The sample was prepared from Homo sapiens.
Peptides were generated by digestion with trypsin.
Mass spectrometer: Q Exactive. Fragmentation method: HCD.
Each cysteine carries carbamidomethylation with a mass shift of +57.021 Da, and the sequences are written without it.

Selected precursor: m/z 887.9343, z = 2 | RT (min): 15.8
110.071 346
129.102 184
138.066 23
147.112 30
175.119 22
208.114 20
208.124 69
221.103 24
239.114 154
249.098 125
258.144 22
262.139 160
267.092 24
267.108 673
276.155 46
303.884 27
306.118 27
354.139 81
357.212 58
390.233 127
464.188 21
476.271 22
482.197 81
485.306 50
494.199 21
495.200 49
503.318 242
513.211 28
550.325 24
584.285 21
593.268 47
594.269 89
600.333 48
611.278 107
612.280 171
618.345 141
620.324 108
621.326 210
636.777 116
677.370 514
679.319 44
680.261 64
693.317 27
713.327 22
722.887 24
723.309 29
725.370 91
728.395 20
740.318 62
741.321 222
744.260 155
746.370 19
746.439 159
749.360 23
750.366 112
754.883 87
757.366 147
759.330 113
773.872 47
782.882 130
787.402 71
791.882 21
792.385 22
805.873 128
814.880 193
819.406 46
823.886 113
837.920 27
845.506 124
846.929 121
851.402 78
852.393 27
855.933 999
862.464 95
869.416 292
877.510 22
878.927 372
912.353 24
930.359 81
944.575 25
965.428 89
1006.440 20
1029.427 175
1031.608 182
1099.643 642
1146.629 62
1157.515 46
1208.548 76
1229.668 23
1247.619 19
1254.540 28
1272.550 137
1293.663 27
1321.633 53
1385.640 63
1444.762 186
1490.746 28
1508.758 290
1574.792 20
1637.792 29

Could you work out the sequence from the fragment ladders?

Precursor at m/z 887.9343 and 2+, hence neutral mass 1773.854 Da.

The y-ion series, read from the C-terminus, with a start of 19.018 (water plus a proton):
y1 147.112: +128.094 = K
y2 262.139: +115.027 = D
y3 390.233: +128.094 = K
y4 503.318: +113.085 = L/I
y5 618.345: +115.027 = D
y6 746.439: +128.094 = K
y7 845.506: +99.067 = V
y8 944.575: +99.069 = V
y9 1031.608: +87.033 = S
y10 1146.629: +115.021 = D
y11 1293.663: +147.034 = M(+15.99)
y13 1508.758: +215.095 = possibly N + T, or Q + S
y14 1637.792: +129.034 = E
Last y ion to MH+: 137.07 = H

Take a proton (1.007) as the start and read the b series from the N-terminus:
b2 267.108: +266.101 = possibly E + H
b3 354.139: +87.031 = S
b4 482.197: +128.058 = Q
b6 744.260: +262.063 = possibly D + M(+15.99), or M + M
b ion 930.359: +186.099 = possibly W, or S + V
b ion 1029.427: +99.068 = V
b ion 1157.515: +128.088 = K
b ion 1272.550: +115.035 = D
b ion 1385.640: +113.090 = L/I
Final b -> MH+ less water: 371.21 = residues left unassigned

The peptide in the match is HESQM[+15.9949]DSVVKDLKDK, at 1773.857 Da by calculation. Telling L from I takes more than these masses.

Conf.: near certain
Peak assignments:
147.11: y1
262.14: y2
390.23: y3
503.32: y4
618.35: y5
746.44: y6
845.51: y7
944.58: y8
1031.61: y9
1146.63: y10
1293.66: y11
1508.76: y13
754.88: y13++
1637.79: y14
819.41: y14++
267.11: b2
354.14: b3
482.20: b4
744.26: b6
930.36: b8
1029.43: b9
1157.52: b10
1272.55: b11
636.78: b11++
1385.64: b12
693.32: b12++
757.37: b13++
814.88: b14++
129.10: y1-H2O
485.31: y4-H2O
600.33: y5-H2O
1229.67: y11-CH4SO
1444.76: y13-CH4SO
1490.75: y13-H2O
722.89: y13-CH4SO++
746.37: y13-NH3++
787.40: y14-CH4SO++
249.10: b2-H2O
464.19: b4-H2O
680.26: b6-CH4SO
912.35: b8-H2O
965.43: b9-CH4SO
1208.55: b11-CH4SO
1254.54: b11-H2O
1321.63: b12-CH4SO
805.87: b14-H2O++
239.11: a2
855.93: parent-CH4SO++
878.93: parent-H2O++
357.21: int(KDL)
110.07: imm(H)